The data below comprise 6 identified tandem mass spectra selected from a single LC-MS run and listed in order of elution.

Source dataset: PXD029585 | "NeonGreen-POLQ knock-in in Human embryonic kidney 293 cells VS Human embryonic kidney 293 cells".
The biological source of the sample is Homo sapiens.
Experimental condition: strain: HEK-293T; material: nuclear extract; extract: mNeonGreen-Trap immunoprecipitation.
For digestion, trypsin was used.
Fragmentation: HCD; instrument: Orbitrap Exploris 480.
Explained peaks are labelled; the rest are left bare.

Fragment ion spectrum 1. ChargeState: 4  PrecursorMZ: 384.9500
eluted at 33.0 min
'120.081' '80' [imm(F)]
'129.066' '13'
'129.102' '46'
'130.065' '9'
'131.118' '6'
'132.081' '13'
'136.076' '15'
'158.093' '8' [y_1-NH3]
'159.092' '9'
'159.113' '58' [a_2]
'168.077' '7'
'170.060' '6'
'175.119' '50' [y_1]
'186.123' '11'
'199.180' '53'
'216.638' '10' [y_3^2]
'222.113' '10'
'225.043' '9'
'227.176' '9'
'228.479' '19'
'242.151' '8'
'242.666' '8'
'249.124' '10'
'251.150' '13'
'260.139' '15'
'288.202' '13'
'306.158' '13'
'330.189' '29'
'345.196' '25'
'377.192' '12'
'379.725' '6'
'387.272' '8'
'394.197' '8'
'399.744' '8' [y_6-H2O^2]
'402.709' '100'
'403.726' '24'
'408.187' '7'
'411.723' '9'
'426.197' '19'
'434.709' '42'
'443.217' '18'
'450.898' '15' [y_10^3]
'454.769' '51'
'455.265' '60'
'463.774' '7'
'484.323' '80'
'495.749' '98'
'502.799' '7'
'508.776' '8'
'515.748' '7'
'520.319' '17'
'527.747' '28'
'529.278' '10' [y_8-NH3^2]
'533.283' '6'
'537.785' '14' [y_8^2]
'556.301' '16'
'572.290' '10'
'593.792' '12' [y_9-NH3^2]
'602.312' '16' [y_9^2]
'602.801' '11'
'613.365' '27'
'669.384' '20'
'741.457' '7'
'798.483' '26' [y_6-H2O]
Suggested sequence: SVFEEEVRETRR
Match confidence: 90%
Other contenders: n/a
Elemental formula: C64H105N21O23
Precursor mass error: +1.1 ppm
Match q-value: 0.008
Source protein: Lamin-B2 (LMNB2, Q03252)

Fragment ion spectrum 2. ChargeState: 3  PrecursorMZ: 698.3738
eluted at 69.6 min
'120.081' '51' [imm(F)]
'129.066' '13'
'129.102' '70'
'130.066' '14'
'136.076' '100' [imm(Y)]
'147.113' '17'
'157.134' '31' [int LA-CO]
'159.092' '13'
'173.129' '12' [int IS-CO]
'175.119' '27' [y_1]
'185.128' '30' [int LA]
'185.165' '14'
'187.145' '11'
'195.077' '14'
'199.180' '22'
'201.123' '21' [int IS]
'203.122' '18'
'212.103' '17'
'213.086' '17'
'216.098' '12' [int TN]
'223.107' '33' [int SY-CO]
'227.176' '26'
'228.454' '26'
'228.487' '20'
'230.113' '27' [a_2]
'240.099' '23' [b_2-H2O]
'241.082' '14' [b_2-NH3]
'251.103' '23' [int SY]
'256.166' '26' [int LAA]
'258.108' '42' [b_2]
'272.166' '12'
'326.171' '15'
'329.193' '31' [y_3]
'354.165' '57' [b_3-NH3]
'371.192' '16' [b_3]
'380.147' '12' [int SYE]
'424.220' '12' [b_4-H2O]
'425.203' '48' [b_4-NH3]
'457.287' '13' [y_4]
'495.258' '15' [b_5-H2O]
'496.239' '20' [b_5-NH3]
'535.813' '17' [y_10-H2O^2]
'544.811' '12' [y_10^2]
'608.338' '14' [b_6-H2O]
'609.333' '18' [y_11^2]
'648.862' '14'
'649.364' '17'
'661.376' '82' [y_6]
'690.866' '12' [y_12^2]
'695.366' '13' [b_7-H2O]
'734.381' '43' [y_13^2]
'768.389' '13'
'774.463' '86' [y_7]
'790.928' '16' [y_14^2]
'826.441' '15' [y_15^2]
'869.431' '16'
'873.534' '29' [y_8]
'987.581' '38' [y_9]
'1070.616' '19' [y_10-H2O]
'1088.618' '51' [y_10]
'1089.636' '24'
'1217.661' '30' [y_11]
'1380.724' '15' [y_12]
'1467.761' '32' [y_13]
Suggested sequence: QELAAISYETNVLGFKGPR
Match confidence: 99%
Other contenders: n/a
Elemental formula: C94H149N25O29
Precursor mass error: +2.0 ppm
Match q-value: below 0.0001
Source protein: Tubby-related protein 3 (TULP3, O75386)

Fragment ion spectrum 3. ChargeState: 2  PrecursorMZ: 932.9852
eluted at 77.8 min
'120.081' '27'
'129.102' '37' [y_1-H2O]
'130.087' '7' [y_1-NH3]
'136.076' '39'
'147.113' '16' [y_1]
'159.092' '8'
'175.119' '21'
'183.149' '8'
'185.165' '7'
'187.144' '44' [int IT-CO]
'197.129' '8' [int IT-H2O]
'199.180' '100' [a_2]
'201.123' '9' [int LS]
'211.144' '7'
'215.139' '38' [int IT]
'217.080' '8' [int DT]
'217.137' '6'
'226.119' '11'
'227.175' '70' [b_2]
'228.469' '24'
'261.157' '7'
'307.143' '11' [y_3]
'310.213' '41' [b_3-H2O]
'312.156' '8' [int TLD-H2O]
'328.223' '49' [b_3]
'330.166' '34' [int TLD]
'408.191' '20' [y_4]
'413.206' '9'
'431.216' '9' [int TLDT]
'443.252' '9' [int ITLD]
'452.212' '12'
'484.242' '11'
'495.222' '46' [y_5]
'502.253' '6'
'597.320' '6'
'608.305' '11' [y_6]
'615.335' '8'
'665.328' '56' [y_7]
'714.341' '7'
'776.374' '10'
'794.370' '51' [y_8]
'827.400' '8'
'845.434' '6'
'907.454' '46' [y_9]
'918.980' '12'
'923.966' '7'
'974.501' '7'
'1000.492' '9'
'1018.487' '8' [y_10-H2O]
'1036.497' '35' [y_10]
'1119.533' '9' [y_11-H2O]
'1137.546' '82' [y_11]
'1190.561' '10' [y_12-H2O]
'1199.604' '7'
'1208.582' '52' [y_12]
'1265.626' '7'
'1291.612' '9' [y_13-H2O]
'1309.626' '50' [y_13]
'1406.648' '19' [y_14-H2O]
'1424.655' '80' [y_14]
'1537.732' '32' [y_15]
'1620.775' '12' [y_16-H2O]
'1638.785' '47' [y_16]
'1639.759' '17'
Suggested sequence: IITLDTATEIEGLSTGCK
Match confidence: 99%
Other contenders: n/a
Elemental formula: C79H137N19O30S
Precursor mass error: +3.2 ppm
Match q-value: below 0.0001
Source protein: Transcriptional regulator Kaiso (ZBTB33, Q86T24)

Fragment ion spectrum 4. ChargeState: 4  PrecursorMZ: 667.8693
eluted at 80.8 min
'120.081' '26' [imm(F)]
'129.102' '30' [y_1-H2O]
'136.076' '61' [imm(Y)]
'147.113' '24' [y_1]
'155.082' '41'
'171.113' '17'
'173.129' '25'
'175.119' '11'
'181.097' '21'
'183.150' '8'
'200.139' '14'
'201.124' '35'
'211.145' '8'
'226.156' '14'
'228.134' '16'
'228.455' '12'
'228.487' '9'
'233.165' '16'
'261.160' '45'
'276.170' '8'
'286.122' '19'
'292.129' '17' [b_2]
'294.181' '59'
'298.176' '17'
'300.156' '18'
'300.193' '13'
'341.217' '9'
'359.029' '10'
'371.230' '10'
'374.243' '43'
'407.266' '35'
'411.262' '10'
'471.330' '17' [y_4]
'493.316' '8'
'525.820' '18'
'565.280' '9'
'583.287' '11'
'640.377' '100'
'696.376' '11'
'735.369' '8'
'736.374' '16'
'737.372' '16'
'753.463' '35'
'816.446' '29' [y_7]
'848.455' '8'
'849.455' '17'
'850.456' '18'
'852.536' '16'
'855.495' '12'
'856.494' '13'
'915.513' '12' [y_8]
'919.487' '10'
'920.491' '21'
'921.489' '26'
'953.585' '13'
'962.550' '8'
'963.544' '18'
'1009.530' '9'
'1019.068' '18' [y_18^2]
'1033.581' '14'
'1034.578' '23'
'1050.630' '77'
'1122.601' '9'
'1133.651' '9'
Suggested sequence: YQNLLPLFVGHNMLLVSEEPKVK
Match confidence: 90%
Other contenders: n/a
Elemental formula: C124H198N30O33S
Precursor mass error: +0.8 ppm
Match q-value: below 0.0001
Source protein: Large ribosomal subunit protein uL10m (MRPL10, Q7Z7H8)

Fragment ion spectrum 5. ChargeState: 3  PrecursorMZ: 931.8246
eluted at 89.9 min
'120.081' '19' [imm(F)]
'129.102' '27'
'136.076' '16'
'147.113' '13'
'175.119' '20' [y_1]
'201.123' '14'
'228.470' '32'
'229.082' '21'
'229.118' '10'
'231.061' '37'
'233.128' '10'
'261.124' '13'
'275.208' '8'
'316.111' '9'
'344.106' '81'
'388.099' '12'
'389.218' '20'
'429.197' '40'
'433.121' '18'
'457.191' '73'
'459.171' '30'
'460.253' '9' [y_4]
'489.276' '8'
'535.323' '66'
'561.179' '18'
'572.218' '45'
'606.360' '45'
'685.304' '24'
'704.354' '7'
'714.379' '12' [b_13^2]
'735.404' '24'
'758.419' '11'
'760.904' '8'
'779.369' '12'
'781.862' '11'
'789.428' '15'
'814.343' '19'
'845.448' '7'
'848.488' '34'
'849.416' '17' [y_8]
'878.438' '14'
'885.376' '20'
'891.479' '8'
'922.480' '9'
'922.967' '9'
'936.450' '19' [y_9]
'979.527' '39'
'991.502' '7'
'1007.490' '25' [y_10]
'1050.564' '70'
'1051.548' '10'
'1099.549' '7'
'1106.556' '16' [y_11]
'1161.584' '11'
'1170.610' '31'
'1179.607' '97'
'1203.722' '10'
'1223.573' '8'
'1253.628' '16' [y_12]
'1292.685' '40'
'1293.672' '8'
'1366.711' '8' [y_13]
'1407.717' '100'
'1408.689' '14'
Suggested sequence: LRGETVQVDTTNILFVASGAFNGLDR
Match confidence: 90%
Other contenders: n/a
Elemental formula: C122H197N35O40
Precursor mass error: +2.2 ppm
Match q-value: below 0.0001
Source protein: ATP-dependent clpX-like chaperone, mitochondrial (CLPX, O76031)

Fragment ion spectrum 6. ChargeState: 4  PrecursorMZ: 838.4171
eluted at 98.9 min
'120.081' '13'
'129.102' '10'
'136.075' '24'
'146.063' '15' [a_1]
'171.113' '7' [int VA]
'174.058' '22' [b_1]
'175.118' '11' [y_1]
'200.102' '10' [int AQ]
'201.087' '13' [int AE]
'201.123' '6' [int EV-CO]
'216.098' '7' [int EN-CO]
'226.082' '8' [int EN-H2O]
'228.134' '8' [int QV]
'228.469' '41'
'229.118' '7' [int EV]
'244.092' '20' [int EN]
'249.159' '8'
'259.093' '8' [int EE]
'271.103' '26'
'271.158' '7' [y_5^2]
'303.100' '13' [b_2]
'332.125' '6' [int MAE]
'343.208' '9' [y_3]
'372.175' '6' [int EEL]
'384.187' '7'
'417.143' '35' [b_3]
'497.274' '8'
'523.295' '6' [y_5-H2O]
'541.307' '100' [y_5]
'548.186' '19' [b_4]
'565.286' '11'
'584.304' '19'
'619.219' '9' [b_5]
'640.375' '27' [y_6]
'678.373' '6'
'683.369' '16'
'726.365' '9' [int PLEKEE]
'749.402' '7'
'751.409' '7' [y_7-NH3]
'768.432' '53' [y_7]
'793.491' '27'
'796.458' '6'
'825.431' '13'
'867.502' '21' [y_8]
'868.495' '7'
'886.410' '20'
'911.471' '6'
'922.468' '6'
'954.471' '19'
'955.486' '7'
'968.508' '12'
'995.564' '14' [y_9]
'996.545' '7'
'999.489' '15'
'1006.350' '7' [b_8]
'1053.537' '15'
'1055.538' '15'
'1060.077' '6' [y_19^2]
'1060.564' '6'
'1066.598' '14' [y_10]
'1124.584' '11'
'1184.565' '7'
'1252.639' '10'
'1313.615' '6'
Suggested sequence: [Acetyl]-MENMAEEELLPLEKEEVEVAQVQVPTPAR
Match confidence: 99%
Other contenders: n/a
Elemental formula: C144H236N36O51S2
Precursor mass error: -0.9 ppm
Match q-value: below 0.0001
Source protein: tRNA (guanine(27)-N(2))-dimethyltransferase (TRMT1L, Q7Z2T5)